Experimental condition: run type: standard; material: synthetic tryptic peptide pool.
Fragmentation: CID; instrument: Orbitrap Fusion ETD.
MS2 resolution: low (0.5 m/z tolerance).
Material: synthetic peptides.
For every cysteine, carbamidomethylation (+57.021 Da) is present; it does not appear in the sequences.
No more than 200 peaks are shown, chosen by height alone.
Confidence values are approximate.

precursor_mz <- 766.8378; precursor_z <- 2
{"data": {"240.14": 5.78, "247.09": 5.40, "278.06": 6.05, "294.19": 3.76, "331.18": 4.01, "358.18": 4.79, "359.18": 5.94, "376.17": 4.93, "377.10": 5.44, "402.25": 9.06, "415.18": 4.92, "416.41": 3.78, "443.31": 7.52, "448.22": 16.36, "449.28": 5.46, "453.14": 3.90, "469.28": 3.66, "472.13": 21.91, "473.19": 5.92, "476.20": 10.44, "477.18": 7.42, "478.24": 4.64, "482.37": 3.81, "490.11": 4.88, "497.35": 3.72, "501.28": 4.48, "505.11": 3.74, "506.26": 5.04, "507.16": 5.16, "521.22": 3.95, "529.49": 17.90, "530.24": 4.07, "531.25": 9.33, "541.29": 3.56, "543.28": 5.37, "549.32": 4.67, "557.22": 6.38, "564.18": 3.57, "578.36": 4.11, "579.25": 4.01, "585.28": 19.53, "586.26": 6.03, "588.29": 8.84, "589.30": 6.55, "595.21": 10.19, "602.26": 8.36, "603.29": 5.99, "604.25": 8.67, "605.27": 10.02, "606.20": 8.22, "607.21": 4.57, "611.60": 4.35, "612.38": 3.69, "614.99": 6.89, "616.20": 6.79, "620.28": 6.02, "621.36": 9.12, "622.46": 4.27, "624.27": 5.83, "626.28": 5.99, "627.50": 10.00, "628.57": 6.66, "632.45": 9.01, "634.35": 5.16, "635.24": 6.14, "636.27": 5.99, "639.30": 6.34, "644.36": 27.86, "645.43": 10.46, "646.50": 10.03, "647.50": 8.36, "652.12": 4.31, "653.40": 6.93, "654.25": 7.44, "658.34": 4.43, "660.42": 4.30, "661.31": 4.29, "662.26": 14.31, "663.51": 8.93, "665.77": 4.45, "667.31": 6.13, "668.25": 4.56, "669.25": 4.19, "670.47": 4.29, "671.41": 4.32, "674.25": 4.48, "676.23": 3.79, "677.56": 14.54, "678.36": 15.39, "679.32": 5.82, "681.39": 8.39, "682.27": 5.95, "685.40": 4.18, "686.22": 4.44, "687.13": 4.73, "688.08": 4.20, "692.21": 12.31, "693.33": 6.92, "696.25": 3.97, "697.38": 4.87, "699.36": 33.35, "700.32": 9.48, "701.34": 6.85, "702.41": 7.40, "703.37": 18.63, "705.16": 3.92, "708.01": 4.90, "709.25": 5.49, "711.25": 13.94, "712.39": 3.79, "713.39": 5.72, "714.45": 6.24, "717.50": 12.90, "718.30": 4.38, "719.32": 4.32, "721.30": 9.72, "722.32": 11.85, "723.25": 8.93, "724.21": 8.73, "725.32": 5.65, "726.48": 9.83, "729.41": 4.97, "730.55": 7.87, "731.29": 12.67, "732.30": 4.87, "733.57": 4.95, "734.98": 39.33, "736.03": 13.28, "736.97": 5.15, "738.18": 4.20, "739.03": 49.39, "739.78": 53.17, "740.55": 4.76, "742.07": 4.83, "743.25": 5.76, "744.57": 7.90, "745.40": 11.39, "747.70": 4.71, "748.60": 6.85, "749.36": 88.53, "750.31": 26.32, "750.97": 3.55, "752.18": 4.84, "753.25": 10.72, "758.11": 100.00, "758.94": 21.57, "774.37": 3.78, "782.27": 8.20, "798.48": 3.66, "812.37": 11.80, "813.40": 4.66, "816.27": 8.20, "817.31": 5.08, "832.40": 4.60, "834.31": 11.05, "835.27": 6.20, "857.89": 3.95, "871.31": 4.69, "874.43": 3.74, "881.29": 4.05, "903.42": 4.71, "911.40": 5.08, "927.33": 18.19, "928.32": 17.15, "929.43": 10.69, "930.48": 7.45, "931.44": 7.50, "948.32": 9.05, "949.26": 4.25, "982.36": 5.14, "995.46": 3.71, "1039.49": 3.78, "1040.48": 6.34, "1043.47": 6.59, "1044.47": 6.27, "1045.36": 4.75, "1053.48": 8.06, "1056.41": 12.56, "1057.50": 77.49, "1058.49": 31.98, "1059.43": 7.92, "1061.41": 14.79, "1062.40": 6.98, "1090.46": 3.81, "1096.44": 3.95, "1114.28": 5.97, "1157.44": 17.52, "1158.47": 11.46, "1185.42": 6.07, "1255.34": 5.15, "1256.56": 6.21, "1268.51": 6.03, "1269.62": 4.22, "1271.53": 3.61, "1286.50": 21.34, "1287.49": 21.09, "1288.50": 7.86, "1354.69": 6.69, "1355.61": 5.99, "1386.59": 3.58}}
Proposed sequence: VM(ox)ETEDLNLGHVC (prob. 99%)
Molecular formula: C62H101N17O24S2 | Calculated mass: 1531.6647 Da | Bonds covered: 11 of 12 | Termini: one end was not made by the enzyme
Interpreted peaks: 247.09: b2, 278.06: y2, 358.18: b3-18, 376.17: b3, 415.18: y3, 472.13: y4, 473.19: y4 isotope, 585.28: y5, 586.26: y5 isotope, 606.20: b5, 699.36: y6, 700.32: y6 isotope, 717.50: y12(2+), 721.30: b6, 758.11: prec-18(2+), 812.37: y7, 813.40: y7 isotope, 816.27: b7-18, 817.31: b7-18 isotope, 834.31: b7, 835.27: b7 isotope, 927.33: y8, 948.32: b8, 949.26: b8 isotope, 1056.41: y9, 1061.41: b9, 1062.40: b9 isotope, 1157.44: y10, 1158.47: y10 isotope, 1268.51: y11-18, 1269.62: y11-18 isotope, 1286.50: y11, 1287.49: y11 isotope